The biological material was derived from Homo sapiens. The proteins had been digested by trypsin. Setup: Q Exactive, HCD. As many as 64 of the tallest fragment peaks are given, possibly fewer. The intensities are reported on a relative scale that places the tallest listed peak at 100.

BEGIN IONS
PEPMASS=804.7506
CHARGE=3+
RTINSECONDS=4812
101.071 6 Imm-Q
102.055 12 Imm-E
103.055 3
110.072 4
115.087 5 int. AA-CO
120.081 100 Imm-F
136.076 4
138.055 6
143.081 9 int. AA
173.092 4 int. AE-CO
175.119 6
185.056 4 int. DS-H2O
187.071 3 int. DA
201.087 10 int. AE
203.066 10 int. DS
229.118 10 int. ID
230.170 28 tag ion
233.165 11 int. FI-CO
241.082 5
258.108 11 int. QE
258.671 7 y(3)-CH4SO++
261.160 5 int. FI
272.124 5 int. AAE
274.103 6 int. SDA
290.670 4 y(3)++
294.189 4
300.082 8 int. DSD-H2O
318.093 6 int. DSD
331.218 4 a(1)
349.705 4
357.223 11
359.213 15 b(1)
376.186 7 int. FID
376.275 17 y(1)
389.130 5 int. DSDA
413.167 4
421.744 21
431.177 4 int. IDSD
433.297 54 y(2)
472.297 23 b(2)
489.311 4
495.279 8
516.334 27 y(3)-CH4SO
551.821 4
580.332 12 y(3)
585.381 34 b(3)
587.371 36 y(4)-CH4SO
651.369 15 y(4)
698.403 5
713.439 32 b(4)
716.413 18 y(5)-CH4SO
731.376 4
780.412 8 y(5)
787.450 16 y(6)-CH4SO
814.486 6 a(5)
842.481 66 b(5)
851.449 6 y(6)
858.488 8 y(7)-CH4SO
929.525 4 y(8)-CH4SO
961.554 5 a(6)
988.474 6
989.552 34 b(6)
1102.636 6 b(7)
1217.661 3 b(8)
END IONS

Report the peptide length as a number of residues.
Residues: 18.

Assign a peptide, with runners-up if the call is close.
(tmt)-ELLQEFIDSDAAAEAM(ox)GK(tmt) - 0.99

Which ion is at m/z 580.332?
Ion: y(3). m/z: 580.332. Corresponds to the last 3 residues (MGK), charge 1+.

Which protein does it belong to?
Mammaglobin-B (SCGB2A1, O75556), residues 44 to 61.